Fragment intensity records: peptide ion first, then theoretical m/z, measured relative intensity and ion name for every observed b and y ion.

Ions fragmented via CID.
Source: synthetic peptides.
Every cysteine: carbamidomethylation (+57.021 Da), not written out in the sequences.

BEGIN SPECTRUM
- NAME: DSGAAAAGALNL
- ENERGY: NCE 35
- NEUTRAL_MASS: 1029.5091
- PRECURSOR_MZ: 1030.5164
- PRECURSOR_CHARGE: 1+
430.27:0.020 [y4]
473.20:0.040 [b6]
487.29:0.050 [y5]
544.24:0.190 [b7]
558.32:0.250 [y6]
601.26:0.080 [b8]
629.36:0.150 [y7]
672.29:0.570 [b9]
700.40:0.110 [y8]
771.44:0.040 [y9]
785.38:1.000 [b10]
828.46:0.110 [y10]
899.42:0.950 [b11]
915.49:0.020 [y11]
END SPECTRUM

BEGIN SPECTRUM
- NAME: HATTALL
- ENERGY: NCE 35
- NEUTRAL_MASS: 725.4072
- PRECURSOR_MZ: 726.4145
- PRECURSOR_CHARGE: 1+
209.10:0.030 [b2]
310.15:0.050 [b3]
316.22:0.010 [y3]
411.20:0.030 [b4]
482.24:0.330 [b5]
518.32:0.060 [y5]
589.36:0.020 [y6]
595.32:1.000 [b6]
END SPECTRUM

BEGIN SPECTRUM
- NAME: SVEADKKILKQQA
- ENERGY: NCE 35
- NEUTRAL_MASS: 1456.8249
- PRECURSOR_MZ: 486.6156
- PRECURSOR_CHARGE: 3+
187.11:0.070 [b2]
316.15:0.030 [b3]
350.72:0.020 [y6++]
414.77:0.030 [y7++]
436.25:0.040 [b8++]
474.27:0.070 [y4]
478.82:0.120 [y8++]
502.21:0.030 [b5]
536.33:0.020 [y9++]
556.84:0.020 [b10++]
571.85:0.070 [y10++]
587.35:0.050 [y5]
620.87:0.080 [b11++]
636.37:1.000 [y11++]
684.90:0.060 [b12++]
685.90:0.060 [y12++]
700.44:0.030 [y6]
758.40:0.020 [b7]
END SPECTRUM

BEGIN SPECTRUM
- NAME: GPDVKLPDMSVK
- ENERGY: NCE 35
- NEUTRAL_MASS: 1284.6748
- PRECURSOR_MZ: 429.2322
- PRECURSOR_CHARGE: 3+
147.11:0.010 [y1]
155.08:0.090 [b2]
270.11:0.090 [b3]
305.68:0.050 [b6++]
333.21:0.030 [y3]
338.67:0.340 [y6++]
354.21:0.040 [b7++]
369.18:0.050 [b4]
395.21:0.050 [y7++]
411.72:0.060 [b8++]
459.26:0.140 [y8++]
464.25:0.100 [y4]
477.24:0.010 [b9++]
497.27:0.030 [b5]
508.79:0.260 [y9++]
566.31:1.000 [y10++]
579.28:0.070 [y5]
610.36:0.130 [b6]
676.33:0.200 [y6]
789.42:0.060 [y7]
END SPECTRUM

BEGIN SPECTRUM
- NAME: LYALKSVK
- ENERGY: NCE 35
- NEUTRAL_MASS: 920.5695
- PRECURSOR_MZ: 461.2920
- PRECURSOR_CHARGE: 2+
147.11:0.020 [y1]
246.18:0.010 [y2]
277.15:0.250 [b2]
323.22:0.080 [y6++]
333.21:0.090 [y3]
348.19:0.120 [b3]
404.75:0.240 [y7++]
574.39:0.150 [y5]
645.43:1.000 [y6]
775.47:0.040 [b7]
808.49:0.100 [y7]
END SPECTRUM

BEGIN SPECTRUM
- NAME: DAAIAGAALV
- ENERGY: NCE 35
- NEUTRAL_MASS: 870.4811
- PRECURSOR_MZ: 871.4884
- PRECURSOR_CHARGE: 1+
499.25:0.020 [b6]
501.30:0.030 [y6]
570.29:0.090 [b7]
614.39:0.020 [y7]
641.33:0.380 [b8]
754.41:1.000 [b9]
756.46:0.020 [y9]
END SPECTRUM

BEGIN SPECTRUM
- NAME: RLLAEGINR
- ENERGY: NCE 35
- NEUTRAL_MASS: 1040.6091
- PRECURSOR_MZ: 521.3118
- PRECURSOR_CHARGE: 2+
175.12:0.308 [y1]
270.19:0.038 [b2]
289.16:0.038 [y2]
383.28:0.115 [b3]
402.25:0.038 [y3]
454.31:0.192 [b4]
459.27:1.000 [y4]
583.36:0.885 [b5]
588.31:0.115 [y5]
640.38:0.269 [b6]
659.35:0.269 [y6]
753.46:0.423 [b7]
772.43:0.385 [y7]
867.50:0.500 [b8]
885.52:0.577 [y8]
END SPECTRUM

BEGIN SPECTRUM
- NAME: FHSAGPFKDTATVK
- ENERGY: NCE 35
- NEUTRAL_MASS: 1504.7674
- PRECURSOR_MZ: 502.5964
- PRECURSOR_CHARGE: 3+
246.18:0.010 [y2]
285.13:0.280 [b2]
372.17:0.020 [b3]
381.72:0.020 [y7++]
494.24:0.040 [b9++]
519.31:0.050 [y5]
532.29:0.030 [y10++]
567.81:0.070 [y11++]
597.28:0.030 [b6]
611.33:1.000 [y12++]
630.80:0.020 [b12++]
634.34:0.130 [y6]
680.34:0.090 [b13++]
744.35:0.060 [b7]
762.44:0.020 [y7]
END SPECTRUM

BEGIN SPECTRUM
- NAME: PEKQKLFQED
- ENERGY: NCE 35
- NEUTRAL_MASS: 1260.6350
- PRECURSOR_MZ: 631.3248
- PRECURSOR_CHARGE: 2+
227.10:0.040 [b2]
263.09:0.010 [y2]
306.18:0.010 [b5++]
355.20:0.040 [b3]
390.20:0.010 [y6++]
391.15:0.030 [y3]
436.26:0.020 [b7++]
483.26:0.100 [b4]
500.28:0.140 [b8++]
518.28:0.260 [y8++]
538.21:0.070 [y4]
564.81:1.000 [b9++]
582.80:0.070 [y9++]
611.35:0.080 [b5]
651.30:0.030 [y5]
724.44:0.090 [b6]
779.39:0.060 [y6]
871.50:0.130 [b7]
907.45:0.080 [y7]
999.56:0.070 [b8]
1035.55:0.100 [y8]
1164.59:0.010 [y9]
END SPECTRUM

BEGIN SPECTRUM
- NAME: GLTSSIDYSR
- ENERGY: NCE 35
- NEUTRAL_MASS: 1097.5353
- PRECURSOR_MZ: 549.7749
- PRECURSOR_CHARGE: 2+
171.11:0.056 [b2]
262.15:0.167 [y2]
272.16:0.222 [b3]
359.19:0.056 [b4]
425.21:0.222 [y3]
446.22:0.389 [b5]
464.72:1.000 [y8++]
521.26:0.056 [y9++]
559.31:0.167 [b6]
653.33:0.778 [y5]
674.34:0.167 [b7]
740.36:0.556 [y6]
827.39:0.556 [y7]
837.40:0.111 [b8]
924.43:0.056 [b9]
928.44:0.444 [y8]
END SPECTRUM

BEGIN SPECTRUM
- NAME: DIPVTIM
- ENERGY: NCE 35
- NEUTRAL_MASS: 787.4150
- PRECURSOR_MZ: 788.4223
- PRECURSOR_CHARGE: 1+
326.17:0.012 [b3]
364.19:0.025 [y3]
425.24:0.111 [b4]
526.29:0.173 [b5]
560.31:1.000 [y5]
639.37:0.593 [b6]
END SPECTRUM

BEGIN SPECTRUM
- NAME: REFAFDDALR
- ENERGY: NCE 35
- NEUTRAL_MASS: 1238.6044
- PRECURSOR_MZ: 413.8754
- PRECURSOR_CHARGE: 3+
143.58:0.020 [b2++]
175.12:0.120 [y1]
180.12:0.130 [y3++]
217.11:0.010 [b3++]
237.64:0.080 [y4++]
252.63:0.080 [b4++]
286.15:0.100 [b2]
288.20:0.270 [y2]
295.15:0.430 [y5++]
326.17:0.460 [b5++]
359.24:0.230 [y3]
368.68:0.540 [y6++]
383.68:0.530 [b6++]
404.20:0.400 [y7++]
433.22:0.080 [b3]
441.19:0.150 [b7++]
474.27:0.520 [y4]
476.71:0.220 [b8++]
477.74:0.090 [y8++]
504.26:1.000 [b4]
533.25:0.060 [b9++]
542.26:0.020 [y9++]
589.29:0.630 [y5]
651.32:0.310 [b5]
736.36:0.060 [y6]
766.35:0.030 [b6]
881.38:0.020 [b7]
END SPECTRUM

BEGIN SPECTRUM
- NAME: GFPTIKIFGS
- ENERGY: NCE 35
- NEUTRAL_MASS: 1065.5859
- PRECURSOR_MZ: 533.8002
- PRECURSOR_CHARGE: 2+
423.22:0.060 [y4]
431.76:1.000 [y8++]
516.28:0.050 [b5]
551.32:0.020 [y5]
664.40:0.010 [y6]
757.46:0.010 [b7]
765.45:0.010 [y7]
862.50:0.060 [y8]
904.53:0.010 [b8]
END SPECTRUM